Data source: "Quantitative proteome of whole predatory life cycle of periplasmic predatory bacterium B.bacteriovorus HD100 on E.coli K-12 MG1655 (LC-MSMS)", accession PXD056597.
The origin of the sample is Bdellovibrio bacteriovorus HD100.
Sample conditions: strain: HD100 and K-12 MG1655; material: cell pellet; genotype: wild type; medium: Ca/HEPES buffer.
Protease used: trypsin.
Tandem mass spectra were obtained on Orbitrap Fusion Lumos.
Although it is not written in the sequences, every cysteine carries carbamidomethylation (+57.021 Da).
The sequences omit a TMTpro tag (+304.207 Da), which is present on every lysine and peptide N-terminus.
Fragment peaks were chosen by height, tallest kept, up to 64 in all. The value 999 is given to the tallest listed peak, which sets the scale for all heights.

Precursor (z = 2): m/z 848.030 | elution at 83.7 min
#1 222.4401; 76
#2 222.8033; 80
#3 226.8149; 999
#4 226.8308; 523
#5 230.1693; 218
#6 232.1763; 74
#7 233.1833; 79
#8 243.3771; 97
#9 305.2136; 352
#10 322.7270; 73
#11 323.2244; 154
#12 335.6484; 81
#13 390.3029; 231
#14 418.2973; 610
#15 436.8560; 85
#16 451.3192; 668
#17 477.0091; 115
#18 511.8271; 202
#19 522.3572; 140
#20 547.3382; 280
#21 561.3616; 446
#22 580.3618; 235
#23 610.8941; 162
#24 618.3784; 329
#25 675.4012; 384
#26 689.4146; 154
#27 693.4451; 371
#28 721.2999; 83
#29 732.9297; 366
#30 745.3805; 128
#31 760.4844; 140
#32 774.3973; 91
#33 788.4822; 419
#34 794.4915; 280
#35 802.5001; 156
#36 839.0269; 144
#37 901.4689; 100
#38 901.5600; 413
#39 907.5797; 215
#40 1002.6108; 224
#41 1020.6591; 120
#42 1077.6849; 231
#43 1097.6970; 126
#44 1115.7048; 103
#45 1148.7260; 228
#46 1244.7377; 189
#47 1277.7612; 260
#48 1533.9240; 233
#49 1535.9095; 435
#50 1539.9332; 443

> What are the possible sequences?
#1 IEAGLLTLEK - 99%

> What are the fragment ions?
451.3192 [y1], 418.2973 [b1], 788.4822 [b5], 901.5600 [b6], 675.4012 [b4], 693.4451 [y3], 305.2136 [cleaved tag], 618.3784 [b3], 547.3382 [b2], 794.4915 [y4], 1277.7612 [y9], 580.3618 [y2], 1077.6849 [y7], 390.3029 [a1], 1148.7260 [y8], 1002.6108 [b7], 907.5797 [y5], 1244.7377 [b9], 839.0269 [prec-H2O^2+], 760.4844 [a5], 1097.6970 [b8-H2O], 1020.6591 [y6], 1115.7048 [b8]